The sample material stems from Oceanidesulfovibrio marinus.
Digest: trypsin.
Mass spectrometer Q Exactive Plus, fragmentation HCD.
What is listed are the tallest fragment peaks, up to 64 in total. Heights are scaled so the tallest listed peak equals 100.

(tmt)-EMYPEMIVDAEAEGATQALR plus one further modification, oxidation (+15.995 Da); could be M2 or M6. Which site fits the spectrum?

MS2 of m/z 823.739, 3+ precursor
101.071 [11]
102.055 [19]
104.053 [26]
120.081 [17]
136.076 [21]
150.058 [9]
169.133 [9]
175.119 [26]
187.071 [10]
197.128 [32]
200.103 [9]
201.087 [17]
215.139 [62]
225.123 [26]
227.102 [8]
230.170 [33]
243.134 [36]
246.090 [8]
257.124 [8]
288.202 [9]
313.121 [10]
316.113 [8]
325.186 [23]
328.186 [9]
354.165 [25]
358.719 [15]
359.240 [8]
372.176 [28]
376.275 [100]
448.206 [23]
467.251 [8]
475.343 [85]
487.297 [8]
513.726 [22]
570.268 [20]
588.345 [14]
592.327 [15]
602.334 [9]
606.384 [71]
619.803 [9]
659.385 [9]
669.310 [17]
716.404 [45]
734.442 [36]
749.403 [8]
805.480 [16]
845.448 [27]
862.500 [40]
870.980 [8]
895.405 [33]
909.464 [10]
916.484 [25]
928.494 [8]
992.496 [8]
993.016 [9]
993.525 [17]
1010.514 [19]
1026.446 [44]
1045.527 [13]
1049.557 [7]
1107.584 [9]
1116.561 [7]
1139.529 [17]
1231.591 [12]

The signal assigned to b3 at 669.310 and b5 at 895.405 is compatible with M2 and not with M6. Position of the modification: M2. Written out: (tmt)-EM(ox)YPEMIVDAEAEGATQALR.

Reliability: strong
Identified fragments:
- 101.071: Q immonium
- 102.055: E immonium
- 104.053: M immonium
- 136.076: Y immonium
- 175.119: y1
- 230.170: whole tag
- 288.202: y2
- 316.113: internal-DAE
- 328.186: internal-IVD
- 359.240: y3
- 487.297: y4
- 588.345: y5
- 659.385: y6
- 669.310: b3
- 716.404: y7
- 845.448: y8
- 895.405: b5
- 916.484: y9
- 1026.446: b6
- 1045.527: y10
- 1116.561: y11
- 1139.529: b7
- 1231.591: y12